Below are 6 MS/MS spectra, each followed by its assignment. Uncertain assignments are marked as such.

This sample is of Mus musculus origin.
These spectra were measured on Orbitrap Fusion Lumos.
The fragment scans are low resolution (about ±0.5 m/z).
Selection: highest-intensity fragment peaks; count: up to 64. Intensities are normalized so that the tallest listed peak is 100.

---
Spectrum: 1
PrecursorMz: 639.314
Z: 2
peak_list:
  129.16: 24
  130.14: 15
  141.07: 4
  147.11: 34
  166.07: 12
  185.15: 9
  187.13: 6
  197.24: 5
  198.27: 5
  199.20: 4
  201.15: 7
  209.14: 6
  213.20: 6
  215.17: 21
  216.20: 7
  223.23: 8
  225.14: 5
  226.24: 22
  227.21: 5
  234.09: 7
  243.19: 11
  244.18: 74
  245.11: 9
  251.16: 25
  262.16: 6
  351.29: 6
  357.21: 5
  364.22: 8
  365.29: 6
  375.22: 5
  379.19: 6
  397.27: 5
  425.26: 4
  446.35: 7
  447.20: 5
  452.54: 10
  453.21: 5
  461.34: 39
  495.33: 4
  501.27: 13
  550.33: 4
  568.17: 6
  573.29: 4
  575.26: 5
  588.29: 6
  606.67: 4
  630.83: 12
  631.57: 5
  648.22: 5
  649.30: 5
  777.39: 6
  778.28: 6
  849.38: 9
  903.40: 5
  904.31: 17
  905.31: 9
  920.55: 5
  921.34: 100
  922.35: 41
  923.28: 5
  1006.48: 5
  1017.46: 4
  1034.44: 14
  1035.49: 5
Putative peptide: KNPT(ph)QQKEPK, 99%
Formula: C51H89N16O20P
Stretches of unproven order: P3-T4, K7-E8
Peaks accounted for: 129.16 = y1-H2O+ | 147.11 = y1+ | 215.17 = a2+ | 225.14 = b2-H2O+ | 226.24 = y2-H2O+ or b2-NH3+ | 243.19 = b2+ | 244.18 = y2+ | 379.19 = y6++ | 501.27 = y4+ | 575.26 = y9++ | 649.30 = b5+ | 777.39 = b6+ | 921.34 = y7-NH3+ | 922.35 = y7-NH3+ isotope | 1006.48 = a8+ | 1034.44 = b8+

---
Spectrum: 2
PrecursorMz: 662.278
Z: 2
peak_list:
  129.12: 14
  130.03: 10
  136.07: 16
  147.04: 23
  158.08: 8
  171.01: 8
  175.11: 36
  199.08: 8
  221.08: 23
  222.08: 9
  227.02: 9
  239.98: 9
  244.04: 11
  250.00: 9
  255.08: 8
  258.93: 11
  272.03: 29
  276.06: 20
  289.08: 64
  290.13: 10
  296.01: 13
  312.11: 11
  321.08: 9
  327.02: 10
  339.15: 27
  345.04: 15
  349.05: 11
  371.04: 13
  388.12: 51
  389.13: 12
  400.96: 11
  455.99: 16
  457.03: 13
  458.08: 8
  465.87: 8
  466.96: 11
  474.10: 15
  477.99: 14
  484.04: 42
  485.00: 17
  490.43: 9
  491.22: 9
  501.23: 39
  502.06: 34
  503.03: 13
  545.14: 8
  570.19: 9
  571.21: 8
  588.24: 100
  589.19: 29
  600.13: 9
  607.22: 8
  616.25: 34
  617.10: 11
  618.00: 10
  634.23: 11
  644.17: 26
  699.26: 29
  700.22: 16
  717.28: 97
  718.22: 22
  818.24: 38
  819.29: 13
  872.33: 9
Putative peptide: no peptide assigned

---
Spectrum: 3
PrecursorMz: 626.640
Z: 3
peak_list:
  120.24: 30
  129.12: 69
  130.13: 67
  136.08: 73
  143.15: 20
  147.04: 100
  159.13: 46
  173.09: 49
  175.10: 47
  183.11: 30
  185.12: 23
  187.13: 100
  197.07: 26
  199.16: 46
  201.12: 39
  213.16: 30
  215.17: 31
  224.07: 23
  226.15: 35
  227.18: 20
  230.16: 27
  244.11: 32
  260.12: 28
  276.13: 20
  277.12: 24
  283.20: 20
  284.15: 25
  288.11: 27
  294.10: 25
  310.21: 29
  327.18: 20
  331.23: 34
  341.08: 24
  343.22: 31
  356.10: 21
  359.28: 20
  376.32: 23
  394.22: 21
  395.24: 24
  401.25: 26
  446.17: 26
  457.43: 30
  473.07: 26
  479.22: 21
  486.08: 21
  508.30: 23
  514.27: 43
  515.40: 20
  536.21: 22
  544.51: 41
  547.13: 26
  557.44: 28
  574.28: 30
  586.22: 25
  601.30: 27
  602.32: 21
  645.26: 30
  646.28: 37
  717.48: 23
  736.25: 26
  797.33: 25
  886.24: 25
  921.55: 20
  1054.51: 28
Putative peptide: LSPPYSSPQEFAQDVGR, 90%
Formula: C83H124N22O28
Stretches of unproven order: L1-S2, Y5-Q9, E10-A12, V15-G16
Peaks accounted for: 120.24 = imm. F | 136.08 = imm. Y | 173.09 = a2+ | 175.10 = y1+ | 183.11 = b2-H2O+ | 201.12 = b2+ | 331.23 = y3+ | 395.24 = b4+ | 446.17 = y4+ | 479.22 = b9++ | 574.28 = y5+ | 645.26 = y6+ or b6+ | 921.55 = y8+

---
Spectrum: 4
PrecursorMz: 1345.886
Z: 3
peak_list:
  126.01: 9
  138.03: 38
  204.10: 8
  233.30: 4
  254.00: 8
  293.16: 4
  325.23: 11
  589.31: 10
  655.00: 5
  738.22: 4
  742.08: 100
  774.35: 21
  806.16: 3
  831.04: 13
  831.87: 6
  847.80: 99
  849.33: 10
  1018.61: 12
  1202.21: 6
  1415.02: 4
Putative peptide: no confident match

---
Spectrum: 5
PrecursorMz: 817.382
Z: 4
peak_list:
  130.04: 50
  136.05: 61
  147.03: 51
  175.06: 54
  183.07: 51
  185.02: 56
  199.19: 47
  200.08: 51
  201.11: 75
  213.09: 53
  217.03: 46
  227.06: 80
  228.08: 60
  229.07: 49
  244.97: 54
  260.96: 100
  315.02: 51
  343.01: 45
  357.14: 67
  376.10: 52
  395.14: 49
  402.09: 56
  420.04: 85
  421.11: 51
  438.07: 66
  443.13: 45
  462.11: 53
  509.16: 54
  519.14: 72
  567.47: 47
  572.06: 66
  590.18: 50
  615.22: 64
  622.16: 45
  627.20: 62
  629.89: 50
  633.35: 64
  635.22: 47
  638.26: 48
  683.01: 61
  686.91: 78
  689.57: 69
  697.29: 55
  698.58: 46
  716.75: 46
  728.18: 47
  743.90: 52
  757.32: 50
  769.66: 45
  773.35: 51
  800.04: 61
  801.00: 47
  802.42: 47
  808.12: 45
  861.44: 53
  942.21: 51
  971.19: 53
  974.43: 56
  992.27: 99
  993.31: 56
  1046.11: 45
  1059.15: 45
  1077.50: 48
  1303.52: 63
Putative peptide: no peptide assigned

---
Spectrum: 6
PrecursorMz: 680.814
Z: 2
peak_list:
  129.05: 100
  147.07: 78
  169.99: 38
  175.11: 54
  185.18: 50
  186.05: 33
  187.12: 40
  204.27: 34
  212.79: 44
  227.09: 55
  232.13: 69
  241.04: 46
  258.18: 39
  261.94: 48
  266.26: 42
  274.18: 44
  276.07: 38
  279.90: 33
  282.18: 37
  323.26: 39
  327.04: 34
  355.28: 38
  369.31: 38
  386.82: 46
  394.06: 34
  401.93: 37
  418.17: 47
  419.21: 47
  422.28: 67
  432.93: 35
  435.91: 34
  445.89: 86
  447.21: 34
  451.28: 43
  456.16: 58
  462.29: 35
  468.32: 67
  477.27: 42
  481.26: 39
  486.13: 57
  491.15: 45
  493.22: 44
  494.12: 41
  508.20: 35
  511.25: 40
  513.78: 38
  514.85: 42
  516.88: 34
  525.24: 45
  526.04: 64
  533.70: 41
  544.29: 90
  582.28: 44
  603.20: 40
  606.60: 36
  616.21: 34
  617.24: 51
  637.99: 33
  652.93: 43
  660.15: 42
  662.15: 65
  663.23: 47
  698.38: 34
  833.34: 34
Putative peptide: KFIET(ph)QGSQSR, 98%
Formula: C54H90N17O22P
Stretches of unproven order: K1-F2, I3-T5, Q6-G7, S8-Q9
Peaks accounted for: 175.11 = y1+ | 261.94 = y2+ | 276.07 = b2+ | 477.27 = y4+ | 662.15 = y6+